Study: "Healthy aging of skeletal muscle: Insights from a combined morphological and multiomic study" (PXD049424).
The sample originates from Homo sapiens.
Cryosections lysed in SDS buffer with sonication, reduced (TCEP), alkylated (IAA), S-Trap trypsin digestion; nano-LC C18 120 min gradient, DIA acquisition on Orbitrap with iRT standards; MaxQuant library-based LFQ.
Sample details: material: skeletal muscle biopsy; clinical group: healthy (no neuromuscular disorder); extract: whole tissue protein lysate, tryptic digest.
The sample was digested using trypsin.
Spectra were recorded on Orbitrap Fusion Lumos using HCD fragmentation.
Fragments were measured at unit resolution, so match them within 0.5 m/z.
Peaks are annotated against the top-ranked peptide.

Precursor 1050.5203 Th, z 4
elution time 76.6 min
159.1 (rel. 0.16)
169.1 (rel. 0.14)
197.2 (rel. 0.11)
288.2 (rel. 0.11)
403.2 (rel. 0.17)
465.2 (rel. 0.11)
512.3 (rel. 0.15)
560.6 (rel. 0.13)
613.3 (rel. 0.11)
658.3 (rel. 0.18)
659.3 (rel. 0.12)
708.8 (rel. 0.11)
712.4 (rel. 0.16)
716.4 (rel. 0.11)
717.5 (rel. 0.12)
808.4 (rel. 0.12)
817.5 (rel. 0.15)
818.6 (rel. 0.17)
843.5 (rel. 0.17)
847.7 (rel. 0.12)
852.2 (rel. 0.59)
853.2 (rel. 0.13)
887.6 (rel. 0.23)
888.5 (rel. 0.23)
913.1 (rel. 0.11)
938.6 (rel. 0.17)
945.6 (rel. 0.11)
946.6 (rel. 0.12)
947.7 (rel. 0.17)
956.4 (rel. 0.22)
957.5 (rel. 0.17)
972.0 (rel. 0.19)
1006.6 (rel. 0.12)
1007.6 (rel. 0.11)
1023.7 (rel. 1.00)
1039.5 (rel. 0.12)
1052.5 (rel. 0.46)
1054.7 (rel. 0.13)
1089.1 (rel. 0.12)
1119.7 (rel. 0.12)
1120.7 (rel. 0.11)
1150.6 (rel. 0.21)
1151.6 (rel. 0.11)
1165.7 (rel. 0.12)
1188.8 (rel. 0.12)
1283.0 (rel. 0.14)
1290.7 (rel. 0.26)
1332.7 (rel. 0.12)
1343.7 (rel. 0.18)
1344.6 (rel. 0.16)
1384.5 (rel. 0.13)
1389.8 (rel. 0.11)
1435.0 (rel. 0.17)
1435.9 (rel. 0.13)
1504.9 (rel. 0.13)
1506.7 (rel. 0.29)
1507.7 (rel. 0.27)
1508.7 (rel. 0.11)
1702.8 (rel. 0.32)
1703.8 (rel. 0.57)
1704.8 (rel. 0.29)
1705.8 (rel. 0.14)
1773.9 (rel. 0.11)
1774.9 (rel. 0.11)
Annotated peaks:
  512.3 y(4)
  716.4 y(6)
  817.5 y(7)
  1343.7 y(13)
  1506.7 y(14)
  1702.8 y(16)
  852.2 y(16)^2
  1773.9 y(17)
  887.6 y(17)^2
  1188.8 y(22)^2
  1283.0 y(24)^2
  843.5 b(9)
  560.6 b(11)^2
  1332.7 b(13)
  717.5 b(14)^2
  818.6 b(16)^2
  938.6 b(10)-18
  1119.7 b(11) or y(31)^3
  159.1 imm. W
  1344.6 y(13) M+1
  1507.7 y(14) M+1
  1774.9 y(17) M+1
Sequences that fit:
1) IPGPPGKPVIYNVTSDGMSLTWDAPVYD(-h2o)GGSEVTGFHVEK (20%)
2) IPGPPGKPVIYNVTSDGMSLTWDAPVYDGGSE(-h2o)VTGFHVEK (10%)
3) IPGPPGKPVIYNVTSDGMSLTWDAPVYDGGS(-h2o)EVTGFHVEK (5%)
4) something else (65%)
The peaks do not settle the modification site.